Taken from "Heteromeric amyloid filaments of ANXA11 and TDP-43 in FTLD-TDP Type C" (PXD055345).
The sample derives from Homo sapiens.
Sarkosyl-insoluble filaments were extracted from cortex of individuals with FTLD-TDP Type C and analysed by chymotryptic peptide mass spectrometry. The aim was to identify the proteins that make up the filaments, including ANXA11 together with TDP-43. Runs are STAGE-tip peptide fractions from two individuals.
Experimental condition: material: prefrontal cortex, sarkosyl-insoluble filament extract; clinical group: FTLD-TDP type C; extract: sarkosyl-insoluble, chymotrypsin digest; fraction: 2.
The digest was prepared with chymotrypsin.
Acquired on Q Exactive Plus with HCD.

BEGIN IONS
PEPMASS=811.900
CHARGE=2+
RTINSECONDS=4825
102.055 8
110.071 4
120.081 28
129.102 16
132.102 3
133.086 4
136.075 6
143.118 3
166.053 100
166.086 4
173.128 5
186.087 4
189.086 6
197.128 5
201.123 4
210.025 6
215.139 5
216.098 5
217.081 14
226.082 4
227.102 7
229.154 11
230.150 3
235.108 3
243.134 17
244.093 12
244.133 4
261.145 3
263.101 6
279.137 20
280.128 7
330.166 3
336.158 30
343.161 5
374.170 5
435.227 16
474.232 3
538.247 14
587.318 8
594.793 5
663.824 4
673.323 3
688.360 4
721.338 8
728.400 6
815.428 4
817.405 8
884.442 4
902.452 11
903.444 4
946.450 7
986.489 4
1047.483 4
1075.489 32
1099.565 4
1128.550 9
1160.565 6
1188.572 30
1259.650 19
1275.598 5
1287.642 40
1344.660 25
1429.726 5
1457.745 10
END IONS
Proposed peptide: TKAAEGGLSSPEFSEL
P(correct): 0.99
Next best: n/a
Modified residues: none; Chemical formula: C70H111N17O27; Share of listed intensity explained: 25%; Cleavages seen: 8 of 15; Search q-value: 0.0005; Protein: Protein FAM98B (FAM98B, Q52LJ0); Residues: 36-51
Fragment assignments: y1 = 132.10 | y2 = 261.15 | y6 = 721.34 | b2 = 230.15 | b8 = 728.40 | b9 = 815.43 | b10 = 902.45 | b12 = 1128.55 | b13 = 1275.60 | y2-H2O = 243.13 | y3-H2O = 330.17 | y10-H2O = 1047.48 | b10-H2O = 884.44 | b14-H2O = 1344.66 | b14-NH3++ = 673.32 | int(EGG-H2O) = 226.08 | int(EGG) = 244.09 | int(PEF) = 374.17 | imm E = 102.06 | imm F = 120.08
Probable second peptide in the scan: RSETITEEELVGLM[Oxidation] (2+, m/z 811.90): y1 = 166.05 | y2 = 279.14 | y3 = 336.16 | y4 = 435.23 | b4 = 474.23 | b5 = 587.32 | b6 = 688.36 | b7 = 817.41 | b8 = 946.45 | b9 = 1075.49 | b10 = 1188.57 | b11 = 1287.64 | b13 = 1457.75